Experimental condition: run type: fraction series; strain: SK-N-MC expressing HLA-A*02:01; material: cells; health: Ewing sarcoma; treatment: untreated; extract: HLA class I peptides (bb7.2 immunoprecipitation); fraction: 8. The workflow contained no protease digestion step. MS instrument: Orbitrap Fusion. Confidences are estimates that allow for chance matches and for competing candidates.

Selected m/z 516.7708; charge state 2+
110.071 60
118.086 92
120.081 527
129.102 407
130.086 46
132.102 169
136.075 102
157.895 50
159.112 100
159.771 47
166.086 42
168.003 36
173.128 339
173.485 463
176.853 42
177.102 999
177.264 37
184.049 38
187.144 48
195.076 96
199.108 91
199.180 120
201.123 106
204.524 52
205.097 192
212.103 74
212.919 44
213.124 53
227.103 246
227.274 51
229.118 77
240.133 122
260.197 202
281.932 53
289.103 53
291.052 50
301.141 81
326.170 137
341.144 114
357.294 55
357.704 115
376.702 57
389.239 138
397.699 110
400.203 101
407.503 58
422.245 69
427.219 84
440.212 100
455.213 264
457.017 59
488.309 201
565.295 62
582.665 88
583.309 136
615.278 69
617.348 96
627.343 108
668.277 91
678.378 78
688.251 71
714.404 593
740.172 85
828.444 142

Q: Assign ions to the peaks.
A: 177.102 [a2+]; 714.404 [y6+]; 120.081 [Imm-F]; 455.213 [internal PEVE]; 260.197 [y2+]; 488.309 [y4+]; 205.097 [b2+]; 132.102 [y1+]; 828.444 [y7+]; 389.239 [y3+]; 326.170 [internal PEV]; 583.309 [internal PEVEK]; 357.704 [y6++]; 341.144 [internal NPE]; 440.212 [internal NPEV]; 617.348 [y5+]

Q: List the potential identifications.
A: GFNPEVEKL
Chance of being right: 0.99

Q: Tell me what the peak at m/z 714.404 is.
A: The ion y6+ accounts for m/z 714.404: the last 6 residues (PEVEKL), charge 1+.

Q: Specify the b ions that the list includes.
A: b2.

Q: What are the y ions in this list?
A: y1, y2, y3, y4, y5, y6 and y7.